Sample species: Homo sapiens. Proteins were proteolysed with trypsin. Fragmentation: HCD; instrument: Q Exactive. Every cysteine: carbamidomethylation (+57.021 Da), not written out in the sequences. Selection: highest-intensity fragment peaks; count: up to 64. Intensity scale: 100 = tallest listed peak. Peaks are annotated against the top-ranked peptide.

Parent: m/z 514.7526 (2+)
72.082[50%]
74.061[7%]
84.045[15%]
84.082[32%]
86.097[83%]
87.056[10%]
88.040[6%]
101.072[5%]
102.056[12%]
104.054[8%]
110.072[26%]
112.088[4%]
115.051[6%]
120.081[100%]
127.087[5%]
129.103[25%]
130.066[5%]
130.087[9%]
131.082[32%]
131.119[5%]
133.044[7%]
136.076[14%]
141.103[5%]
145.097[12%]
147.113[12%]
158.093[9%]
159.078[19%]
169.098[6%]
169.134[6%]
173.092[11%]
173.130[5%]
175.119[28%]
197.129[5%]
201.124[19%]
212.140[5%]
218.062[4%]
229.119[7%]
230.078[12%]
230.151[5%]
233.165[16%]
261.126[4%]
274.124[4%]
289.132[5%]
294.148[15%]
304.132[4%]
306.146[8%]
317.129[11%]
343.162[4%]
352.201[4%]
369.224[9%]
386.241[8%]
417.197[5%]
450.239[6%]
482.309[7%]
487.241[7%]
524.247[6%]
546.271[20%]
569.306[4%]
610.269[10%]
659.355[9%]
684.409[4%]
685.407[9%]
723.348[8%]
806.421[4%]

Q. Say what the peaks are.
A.
72.082  V immonium
84.082  K-NH3 immonium
86.097  L/I immonium
104.054  M immonium
120.081  F immonium
129.103  y1-H2O
130.087  y1-NH3
131.082  a2
133.044  C(cam) immonium
147.113  y1
159.078  b2
218.062  internal CG
230.151  y2-CH4SO
274.124  internal LC
294.148  y2
304.132  internal GVM(ox)
306.146  b3
317.129  internal CGV
386.241  y4-CH4SO
450.239  y4
546.271  y5-CH4SO
610.269  y5
659.355  y6-CH4SO
723.348  y6
806.421  y7-CH4SO

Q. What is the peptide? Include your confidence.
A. SAFLCGVM(ox)K
ID confidence: 99%

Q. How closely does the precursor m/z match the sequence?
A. Theoretical m/z = 514.7488, thus error = +7.4 ppm.

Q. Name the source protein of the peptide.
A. Heterogeneous nuclear ribonucleoprotein Q (SYNCRIP, O60506), residues 92 to 100; the same sequence is also encoded elsewhere (other genes: 1).

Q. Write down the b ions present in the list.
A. b2 and b3.

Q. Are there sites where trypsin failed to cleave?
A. Zero.